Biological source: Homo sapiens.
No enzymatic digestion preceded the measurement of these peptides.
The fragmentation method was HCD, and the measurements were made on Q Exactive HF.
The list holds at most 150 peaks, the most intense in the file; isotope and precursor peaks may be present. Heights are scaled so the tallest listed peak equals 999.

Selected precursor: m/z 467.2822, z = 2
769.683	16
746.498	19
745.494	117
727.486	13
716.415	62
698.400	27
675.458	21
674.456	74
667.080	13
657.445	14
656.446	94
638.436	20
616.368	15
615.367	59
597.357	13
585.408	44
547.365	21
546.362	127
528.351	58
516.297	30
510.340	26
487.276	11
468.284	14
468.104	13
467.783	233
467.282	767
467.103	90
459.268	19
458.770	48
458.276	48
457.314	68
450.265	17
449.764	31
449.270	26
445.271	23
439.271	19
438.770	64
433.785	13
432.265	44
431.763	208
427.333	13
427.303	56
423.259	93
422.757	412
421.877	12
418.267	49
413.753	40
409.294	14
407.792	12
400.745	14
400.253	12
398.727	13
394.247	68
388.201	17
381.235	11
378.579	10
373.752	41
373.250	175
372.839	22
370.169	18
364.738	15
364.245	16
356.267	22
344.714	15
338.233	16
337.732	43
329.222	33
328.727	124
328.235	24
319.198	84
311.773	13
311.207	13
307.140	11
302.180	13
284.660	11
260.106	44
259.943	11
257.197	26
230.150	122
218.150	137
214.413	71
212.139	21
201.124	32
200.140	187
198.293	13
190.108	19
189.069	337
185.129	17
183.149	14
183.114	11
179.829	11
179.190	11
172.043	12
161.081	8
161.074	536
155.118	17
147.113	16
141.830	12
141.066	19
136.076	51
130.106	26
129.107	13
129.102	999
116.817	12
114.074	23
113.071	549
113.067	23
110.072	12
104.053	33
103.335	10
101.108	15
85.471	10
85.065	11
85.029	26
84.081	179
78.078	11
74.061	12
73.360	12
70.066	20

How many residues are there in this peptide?
Residue count: 9.

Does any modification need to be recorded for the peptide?
Nope.

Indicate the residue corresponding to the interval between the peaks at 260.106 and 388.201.
With a residue mass of 128.095, lysine (K) matches the gap of 128.095.

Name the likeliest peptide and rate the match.
GMAKKVTKA (confidence 99%)

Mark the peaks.
218.150 y2 | 319.198 y3 | 418.267 y4 | 546.362 y5 | 674.456 y6 | 337.732 y6(2+) | 745.494 y7 | 373.250 y7(2+) | 438.770 y8(2+) | 189.069 b2 | 260.106 b3 | 388.201 b4 | 516.297 b5 | 615.367 b6 | 716.415 b7 | 422.757 b8(2+) | 200.140 y2-H2O | 201.124 y2-NH3 | 400.253 y4-H2O | 528.351 y5-H2O | 656.446 y6-H2O | 328.727 y6-H2O(2+) | 329.222 y6-NH3(2+) | 727.486 y7-H2O | 364.245 y7-H2O(2+) | 364.738 y7-NH3(2+) | 597.357 b6-H2O | 698.400 b7-H2O | 413.753 b8-H2O(2+) | 161.074 a2 | 458.276 precursor-H2O(2+) | 458.770 precursor-NH3(2+) | 467.282 precursor(2+) | 212.139 int(TK-H2O) | 230.150 int(TK) | 257.197 int(KK) | 328.235 int(AKK) | 356.267 int(KKV) | 427.303 int(AKKV) | 457.314 int(KKVT) | 74.061 imm T | 84.081 imm K-NH3 | 101.108 imm K | 104.053 imm M | 338.233 y6(2+) isotope | 373.752 y7(2+) isotope | 423.259 b8(2+) isotope | 439.271 y8(2+) isotope | 459.268 precursor-NH3(2+) isotope | 467.783 precursor(2+) isotope | 468.284 precursor(2+) 2nd isotope | 547.365 y5 isotope | 616.368 b6 isotope | 657.445 y6-H2O isotope | 675.458 y6 isotope | 746.498 y7 isotope

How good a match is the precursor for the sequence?
Calculated m/z 467.2811 implies an error of +2.3 ppm.

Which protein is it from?
Histone H1.10 (H1-10, Q92522), residues 16 to 24.

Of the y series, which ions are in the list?
y2, y3, y4, y5, y6, y7 and y8.